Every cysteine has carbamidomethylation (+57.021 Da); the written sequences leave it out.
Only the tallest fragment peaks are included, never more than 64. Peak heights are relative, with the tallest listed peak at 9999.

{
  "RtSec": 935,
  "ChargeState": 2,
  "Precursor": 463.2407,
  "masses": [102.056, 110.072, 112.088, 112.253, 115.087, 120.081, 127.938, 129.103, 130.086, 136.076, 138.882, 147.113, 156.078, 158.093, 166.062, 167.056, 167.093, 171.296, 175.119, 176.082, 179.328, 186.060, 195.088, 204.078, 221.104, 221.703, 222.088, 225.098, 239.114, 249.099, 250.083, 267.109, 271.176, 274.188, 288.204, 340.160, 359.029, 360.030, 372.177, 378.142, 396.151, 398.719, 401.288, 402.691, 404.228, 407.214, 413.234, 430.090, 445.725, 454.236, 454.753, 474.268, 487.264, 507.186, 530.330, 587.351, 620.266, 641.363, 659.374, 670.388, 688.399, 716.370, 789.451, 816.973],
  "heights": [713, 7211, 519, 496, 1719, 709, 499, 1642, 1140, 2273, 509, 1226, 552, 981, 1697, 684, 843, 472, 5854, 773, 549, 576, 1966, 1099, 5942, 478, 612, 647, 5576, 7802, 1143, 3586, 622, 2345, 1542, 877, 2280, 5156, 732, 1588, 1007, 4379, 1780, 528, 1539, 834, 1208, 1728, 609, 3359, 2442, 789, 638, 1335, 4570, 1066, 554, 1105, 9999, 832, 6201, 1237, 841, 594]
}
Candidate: EHEEIIR
Est. probability: 0.99
PTMs: none
Calculated mass: 924.4665 Da
Mass error: +0.4 ppm
Bond coverage: 6 of 6
Source protein: Methyl-branched alkylpyrone synthesis polyketide synthase-like Pks11 (pks11, P9WPF3)
Taxon: Mycobacterium tuberculosis
Residues whose order the peaks leave open: none
Peak identities:
102.056 → a1+
110.072 → imm. H
112.088 → imm. R-NH3
158.093 → y1-NH3+
175.119 → y1+
239.114 → a2+
249.099 → b2-H2O+
267.109 → b2+
271.176 → y2-NH3+
288.204 → y2+
372.177 → int(EEI)
378.142 → b3-H2O+
396.151 → b3+
398.719 → y6++
401.288 → y3+
454.236 → precursor-H2O++
507.186 → b4-H2O+
530.330 → y4+
620.266 → b5-H2O+
641.363 → y5-H2O+
659.374 → y5+

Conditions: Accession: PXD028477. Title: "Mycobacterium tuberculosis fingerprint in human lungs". The study covers Homo sapiens and Mycobacterium tuberculosis H37Rv. Sample conditions: material: exhaled breath condensate; extract: total protein, trypsin digest. Protease for the digest: trypsin. Source instrument: Q Exactive HF-X.